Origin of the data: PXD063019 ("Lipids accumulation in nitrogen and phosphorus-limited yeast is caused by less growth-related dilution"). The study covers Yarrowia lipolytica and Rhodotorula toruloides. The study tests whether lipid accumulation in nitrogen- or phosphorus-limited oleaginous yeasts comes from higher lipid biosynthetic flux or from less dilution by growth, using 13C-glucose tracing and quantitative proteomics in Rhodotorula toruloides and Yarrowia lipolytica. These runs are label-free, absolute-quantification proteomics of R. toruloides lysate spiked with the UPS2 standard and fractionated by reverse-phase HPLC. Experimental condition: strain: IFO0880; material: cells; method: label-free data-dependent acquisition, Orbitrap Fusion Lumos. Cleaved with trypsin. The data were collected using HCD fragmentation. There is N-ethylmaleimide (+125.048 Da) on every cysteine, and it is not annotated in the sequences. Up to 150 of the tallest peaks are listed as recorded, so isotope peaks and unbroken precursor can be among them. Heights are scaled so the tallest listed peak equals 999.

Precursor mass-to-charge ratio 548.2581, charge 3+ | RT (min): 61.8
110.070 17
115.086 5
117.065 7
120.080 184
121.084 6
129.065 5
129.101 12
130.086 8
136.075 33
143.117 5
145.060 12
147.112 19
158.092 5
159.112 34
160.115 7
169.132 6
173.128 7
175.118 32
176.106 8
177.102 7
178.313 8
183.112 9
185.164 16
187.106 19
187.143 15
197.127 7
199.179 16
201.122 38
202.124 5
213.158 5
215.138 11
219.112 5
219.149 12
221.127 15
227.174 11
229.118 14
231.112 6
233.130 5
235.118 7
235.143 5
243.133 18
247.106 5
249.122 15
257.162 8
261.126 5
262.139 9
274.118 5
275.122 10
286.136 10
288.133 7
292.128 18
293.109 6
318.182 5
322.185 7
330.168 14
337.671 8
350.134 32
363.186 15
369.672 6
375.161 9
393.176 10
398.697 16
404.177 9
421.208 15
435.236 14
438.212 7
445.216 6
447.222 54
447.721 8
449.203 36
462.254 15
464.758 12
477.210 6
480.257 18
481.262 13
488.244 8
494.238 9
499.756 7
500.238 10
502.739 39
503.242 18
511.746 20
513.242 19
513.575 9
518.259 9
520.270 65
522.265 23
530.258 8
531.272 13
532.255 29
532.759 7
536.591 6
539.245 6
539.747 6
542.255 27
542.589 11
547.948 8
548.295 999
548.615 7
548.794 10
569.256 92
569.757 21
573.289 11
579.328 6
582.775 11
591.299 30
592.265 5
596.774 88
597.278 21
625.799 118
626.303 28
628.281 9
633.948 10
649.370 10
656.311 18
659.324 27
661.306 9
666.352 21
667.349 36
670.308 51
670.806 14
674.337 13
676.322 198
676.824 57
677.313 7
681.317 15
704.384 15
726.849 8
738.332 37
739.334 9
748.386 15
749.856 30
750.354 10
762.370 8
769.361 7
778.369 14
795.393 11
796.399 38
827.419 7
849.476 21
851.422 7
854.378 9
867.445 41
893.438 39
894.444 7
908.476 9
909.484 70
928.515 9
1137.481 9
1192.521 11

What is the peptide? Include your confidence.
SGFTLDEPHHFAER
Confidence: 0.99

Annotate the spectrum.
110.070 imm. H, 117.065 a2, 120.080 imm. F, 121.084 imm. F M+1, 145.060 b2, 158.092 y1-NH3, 175.118 y1, 187.143 int. TL-CO, 197.127 int. TL-H2O, 201.122 int. LD-CO, 202.124 int. LD-CO M+1, 215.138 int. TL, 219.112 int. FA, 221.127 int. FT-CO, 229.118 int. LD, 231.112 int. FT-H2O, 235.118 int. PH, 249.122 int. FT, 274.118 b3-H2O, 292.128 b3, 330.168 y5²⁺, 375.161 b4-H2O, 393.176 b4, 398.697 y6²⁺, 438.212 y7-H2O²⁺, 447.222 y7²⁺, 447.721 y7²⁺ M+1, 488.244 b5-H2O, 500.238 y12³⁺, 502.739 y8-H2O²⁺, 503.242 y8-H2O²⁺ M+1, 511.746 y8²⁺, 522.265 y4, 542.255 p-H2O³⁺, 542.589 p-H2O³⁺ M+1, 569.256 y9²⁺, 569.757 y9²⁺ M+1, 625.799 y10²⁺, 626.303 y10²⁺ M+1, 659.324 y5, 661.306 b12-H2O²⁺, 670.308 b12²⁺, 670.806 b12²⁺ M+1, 676.322 y11²⁺, 676.824 y11²⁺ M+1, 749.856 y12²⁺, 750.354 y12²⁺ M+1, 769.361 y13-H2O²⁺, 778.369 y13²⁺, 893.438 y7, 894.444 y7 M+1